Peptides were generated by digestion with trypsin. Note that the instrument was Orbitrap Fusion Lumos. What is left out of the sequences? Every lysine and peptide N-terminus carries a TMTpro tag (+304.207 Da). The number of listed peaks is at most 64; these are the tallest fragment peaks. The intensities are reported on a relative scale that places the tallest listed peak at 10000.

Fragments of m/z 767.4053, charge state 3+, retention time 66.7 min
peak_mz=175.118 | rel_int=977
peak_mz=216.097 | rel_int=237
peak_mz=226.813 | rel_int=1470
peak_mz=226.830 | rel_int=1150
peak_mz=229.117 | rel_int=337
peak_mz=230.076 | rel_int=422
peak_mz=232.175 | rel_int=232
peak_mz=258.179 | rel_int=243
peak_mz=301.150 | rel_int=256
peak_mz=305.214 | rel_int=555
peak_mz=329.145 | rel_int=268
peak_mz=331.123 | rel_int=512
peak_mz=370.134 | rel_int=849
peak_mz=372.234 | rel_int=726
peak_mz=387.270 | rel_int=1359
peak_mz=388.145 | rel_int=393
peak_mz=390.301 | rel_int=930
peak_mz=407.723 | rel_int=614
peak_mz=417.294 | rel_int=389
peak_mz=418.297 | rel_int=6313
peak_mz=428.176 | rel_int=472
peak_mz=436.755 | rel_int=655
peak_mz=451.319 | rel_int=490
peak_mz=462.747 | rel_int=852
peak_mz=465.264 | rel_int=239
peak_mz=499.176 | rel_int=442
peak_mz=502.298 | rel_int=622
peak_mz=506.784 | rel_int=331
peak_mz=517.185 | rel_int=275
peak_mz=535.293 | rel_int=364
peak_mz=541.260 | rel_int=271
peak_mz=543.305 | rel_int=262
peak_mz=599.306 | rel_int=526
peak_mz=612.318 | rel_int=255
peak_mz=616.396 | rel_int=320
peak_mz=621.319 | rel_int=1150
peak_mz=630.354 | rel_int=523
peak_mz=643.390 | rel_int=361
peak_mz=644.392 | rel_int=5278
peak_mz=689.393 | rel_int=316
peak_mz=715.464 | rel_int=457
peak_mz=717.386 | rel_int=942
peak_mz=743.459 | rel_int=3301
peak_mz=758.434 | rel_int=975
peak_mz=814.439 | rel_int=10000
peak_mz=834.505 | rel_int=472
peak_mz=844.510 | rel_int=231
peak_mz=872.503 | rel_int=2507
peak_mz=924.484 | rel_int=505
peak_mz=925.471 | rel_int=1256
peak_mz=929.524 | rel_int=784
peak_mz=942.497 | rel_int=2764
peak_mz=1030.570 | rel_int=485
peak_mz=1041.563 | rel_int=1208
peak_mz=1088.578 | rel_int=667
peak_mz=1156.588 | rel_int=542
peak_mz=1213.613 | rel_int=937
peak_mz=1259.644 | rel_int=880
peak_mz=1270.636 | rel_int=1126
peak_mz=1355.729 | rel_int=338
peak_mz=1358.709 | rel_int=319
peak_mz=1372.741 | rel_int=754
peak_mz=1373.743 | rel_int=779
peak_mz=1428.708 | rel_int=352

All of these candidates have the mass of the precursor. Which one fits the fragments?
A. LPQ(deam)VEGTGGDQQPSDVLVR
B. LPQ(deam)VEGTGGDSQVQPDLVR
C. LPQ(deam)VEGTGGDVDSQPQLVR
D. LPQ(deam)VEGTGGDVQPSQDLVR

Which one? D, LPQ(deam)VEGTGGDVQPSQDLVR. For the b and y ions, the match counts are 14 for A, 15 for B, 16 for C and 21 for D.

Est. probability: 0.98
Matched peaks: y1 at 175.118 | y3 at 387.270 | y4 at 502.298 | y5 at 630.354 | y6 at 717.386 | y7 at 814.439 | y7^2 at 407.723 | y8 at 942.497 | y9 at 1041.563 | y10 at 1156.588 | y11 at 1213.613 | y12 at 1270.636 | y14 at 1428.708 | b1 at 418.297 | b3 at 644.392 | b4 at 743.459 | b5 at 872.503 | b6 at 929.524 | b7 at 1030.570 | b10 at 1259.644 | b11 at 1358.709 | y8-H2O at 924.484 | y8-NH3 at 925.471 | y8-H2O^2 at 462.747 | a1 at 390.301 | a3 at 616.396 | a4 at 715.464 | a5 at 844.510 | internal-SQ at 216.097 | internal-Q(deam)V at 229.117 | internal-GGD at 230.076 | internal-GGDV at 329.145 | internal-SQD at 331.123 | internal-PSQD at 428.176 | internal-PSQDL at 541.260 | whole tag at 305.214